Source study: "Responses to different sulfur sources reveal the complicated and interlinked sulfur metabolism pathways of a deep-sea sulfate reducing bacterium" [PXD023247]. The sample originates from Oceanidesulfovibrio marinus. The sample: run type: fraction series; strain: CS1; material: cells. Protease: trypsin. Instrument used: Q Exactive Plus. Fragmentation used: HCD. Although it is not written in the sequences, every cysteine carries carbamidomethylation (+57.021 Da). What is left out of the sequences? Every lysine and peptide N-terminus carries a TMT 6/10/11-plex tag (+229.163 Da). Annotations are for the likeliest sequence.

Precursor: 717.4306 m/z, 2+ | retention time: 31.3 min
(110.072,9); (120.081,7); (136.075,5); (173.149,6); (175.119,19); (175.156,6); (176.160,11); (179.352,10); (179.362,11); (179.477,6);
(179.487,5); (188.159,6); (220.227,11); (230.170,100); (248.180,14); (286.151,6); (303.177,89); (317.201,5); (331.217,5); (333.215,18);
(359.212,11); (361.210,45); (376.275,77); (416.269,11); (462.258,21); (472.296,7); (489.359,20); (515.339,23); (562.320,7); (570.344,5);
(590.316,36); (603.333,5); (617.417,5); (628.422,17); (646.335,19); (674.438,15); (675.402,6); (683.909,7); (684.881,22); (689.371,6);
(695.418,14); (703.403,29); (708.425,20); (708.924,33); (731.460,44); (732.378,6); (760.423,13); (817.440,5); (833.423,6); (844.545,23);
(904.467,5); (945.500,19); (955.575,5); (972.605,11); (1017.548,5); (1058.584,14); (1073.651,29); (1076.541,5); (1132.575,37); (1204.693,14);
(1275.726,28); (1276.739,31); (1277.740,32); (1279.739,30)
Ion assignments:
376.275 y1 +K
489.359 y2 +I
617.417 y3 +Q
674.438 y4 +G
731.460 y5 +G
844.545 y6 +L
972.605 y7 +Q
1073.651 y8 +T
361.210 b1 +M
462.258 b2 +T
590.316 b3 +Q
703.403 b4 +L
760.423 b5 +G
817.440 b6 +G
945.500 b7 +Q
1058.584 b8 +I
955.575 y7-NH3
333.215 a1
562.320 a3
675.402 a4
708.425 p-H2O 2+
708.924 p-NH3 2+
230.170 tag ion
Match: MTQLGGQIK (99%)
Mods: only the fixed ones; Monoisotopic mass: 1432.8478 Da; Error: -0.8 ppm; Matched intensity: 51%; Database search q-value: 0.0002; Neutral mass: 1432.847 Da
Probably co-isolated: EIMETALDQR, 2+, precursor 717.88. Ions: y1 175.119, y2 303.177, b2 472.296, b3 603.333, b4 732.378, b5 833.423, b6 904.467, b7 1017.548, y9 1076.541, b8 1132.575